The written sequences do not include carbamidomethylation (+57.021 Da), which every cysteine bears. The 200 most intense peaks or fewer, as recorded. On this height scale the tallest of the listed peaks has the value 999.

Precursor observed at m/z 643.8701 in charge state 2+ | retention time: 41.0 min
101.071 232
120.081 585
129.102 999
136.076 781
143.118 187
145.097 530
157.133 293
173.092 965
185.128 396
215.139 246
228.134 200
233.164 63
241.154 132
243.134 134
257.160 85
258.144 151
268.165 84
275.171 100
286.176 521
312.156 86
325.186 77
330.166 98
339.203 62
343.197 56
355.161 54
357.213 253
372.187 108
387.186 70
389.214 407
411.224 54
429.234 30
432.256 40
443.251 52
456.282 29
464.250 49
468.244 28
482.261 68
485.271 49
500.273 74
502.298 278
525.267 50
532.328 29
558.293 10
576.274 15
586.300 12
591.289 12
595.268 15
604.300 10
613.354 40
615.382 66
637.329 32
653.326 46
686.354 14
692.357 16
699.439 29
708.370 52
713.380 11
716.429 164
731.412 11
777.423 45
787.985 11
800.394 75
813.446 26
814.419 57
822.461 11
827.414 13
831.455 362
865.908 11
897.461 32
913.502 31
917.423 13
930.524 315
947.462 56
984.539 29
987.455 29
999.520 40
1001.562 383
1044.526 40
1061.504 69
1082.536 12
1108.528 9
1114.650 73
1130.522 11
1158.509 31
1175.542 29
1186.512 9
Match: TAIAVDTIINQK 0.99
Modified residues: none; Elemental formula: C56H99N15O19; Backbone bonds with an ion: 9 of 11; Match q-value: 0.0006
Peaks accounted for: 101.071 -> immonium Q | 129.102 -> y1-H2O | 145.097 -> a2 | 157.133 -> int AI-CO | 173.092 -> b2 | 185.128 -> int AI | 215.139 -> int TI | 228.134 -> int IN | 257.160 -> y2-H2O | 258.144 -> y2-NH3 | 268.165 -> b3-H2O | 275.171 -> y2 | 286.176 -> b3 | 312.156 -> int DTI-H2O | 330.166 -> int DTI | 339.203 -> b4-H2O | 357.213 -> b4 | 372.187 -> y3-NH3 | 387.186 -> int AVDT | 389.214 -> y3 | 429.234 -> int VDTI | 443.251 -> int DTII | 456.282 -> b5 | 485.271 -> y4-NH3 | 502.298 -> y4 | 615.382 -> y5 | 716.429 -> y6 | 813.446 -> y7-H2O | 831.455 -> y7 | 913.502 -> y8-NH3 | 930.524 -> y8 | 984.539 -> y9-NH3 | 1001.562 -> y9 | 1114.650 -> y10

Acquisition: The protein sample was treated with trypsin for digestion. The instrument in this experiment was Q Exactive HF.